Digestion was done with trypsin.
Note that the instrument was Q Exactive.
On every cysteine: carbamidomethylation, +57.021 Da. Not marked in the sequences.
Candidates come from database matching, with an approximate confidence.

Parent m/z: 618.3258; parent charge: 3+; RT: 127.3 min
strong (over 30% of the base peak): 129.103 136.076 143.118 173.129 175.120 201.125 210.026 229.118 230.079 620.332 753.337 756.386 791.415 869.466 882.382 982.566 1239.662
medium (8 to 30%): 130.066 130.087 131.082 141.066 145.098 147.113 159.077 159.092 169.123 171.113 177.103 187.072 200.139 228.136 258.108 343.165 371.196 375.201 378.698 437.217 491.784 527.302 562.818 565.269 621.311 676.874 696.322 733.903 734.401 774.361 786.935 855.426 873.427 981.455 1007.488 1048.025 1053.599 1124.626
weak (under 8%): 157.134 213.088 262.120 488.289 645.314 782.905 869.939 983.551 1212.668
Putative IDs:
1. ASIDNIDAALIHMLAER: very strong
Calculated mass: 1851.9513 Da; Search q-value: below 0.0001; Precursor neutral mass: 1851.956 Da
Fragment matches:
* 175.120 = y1
* 375.201 = y3
* 488.289 = y4
* 756.386 = y6
* 378.698 = y6++
* 869.466 = y7
* 982.566 = y8
* 491.784 = y8++
* 1053.599 = y9
* 527.302 = y9++
* 1124.626 = y10
* 562.818 = y10++
* 1239.662 = y11
* 620.332 = y11++
* 676.874 = y12++
* 733.903 = y13++
* 791.415 = y14++
* 159.077 = b2
* 782.905 = y14-NH3++
* 141.066 = b2-H2O
* 131.082 = a2
* 258.108 = DAA internal
* 343.165 = IDN internal
* 371.196 = IDAA internal
Probably mixed in: TAETELEVVEGMQFDR, charge 3, m/z 618.62; its peaks: y3 437.217, b6 645.314, y5 696.322, y6 753.337, b7 774.361, b8 873.427, y7 882.382, y8 981.455